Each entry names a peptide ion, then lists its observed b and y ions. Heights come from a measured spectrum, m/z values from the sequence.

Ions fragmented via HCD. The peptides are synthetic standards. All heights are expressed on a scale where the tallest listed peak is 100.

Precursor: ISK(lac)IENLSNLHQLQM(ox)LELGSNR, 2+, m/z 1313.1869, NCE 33
```text
175.119[38] [y1]
401.239[80] [b3]
433.215[68] [y4]
514.324[28] [b4]
546.299[100] [y5]
643.366[19] [b5]
675.342[48] [y6]
757.409[29] [b6]
870.493[26] [b7]
935.461[17] [y8]
1063.520[21] [y9]
1176.604[24] [y10]
1184.652[17] [b10]
1304.663[40] [y11]
1321.711[36] [b11]
1441.722[31] [y12]
1449.770[30] [b12]
```

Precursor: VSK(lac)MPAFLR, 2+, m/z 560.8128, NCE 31
```text
175.119[19] [y1]
187.108[8] [b2]
288.203[4] [y2]
302.184[4] [y5 2+]
308.162[1] [b5 2+]
367.705[2] [y6 2+]
387.224[11] [b3]
435.271[2] [y3]
467.763[2] [y7 2+]
506.309[2] [y4]
511.279[1] [y8 2+]
518.264[2] [b4]
603.361[100] [y5]
686.354[1] [b6]
734.402[47] [y6]
833.423[1] [b7]
934.518[18] [y7]
946.507[1] [b8]
1021.550[12] [y8]
```

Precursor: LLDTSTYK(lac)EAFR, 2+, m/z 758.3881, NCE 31
```text
175.119[32] [y1]
227.175[41] [b2]
322.187[9] [y2]
342.202[29] [b3]
393.224[17] [y3]
443.250[15] [b4]
493.751[1] [y7 2+]
522.267[27] [y4]
562.280[1] [b9 2+]
722.383[28] [y5]
794.393[1] [b7]
885.446[39] [y6]
986.494[34] [y7]
1073.526[52] [y8]
1174.574[43] [y9]
1289.601[100] [y10]
1402.685[7] [y11]
```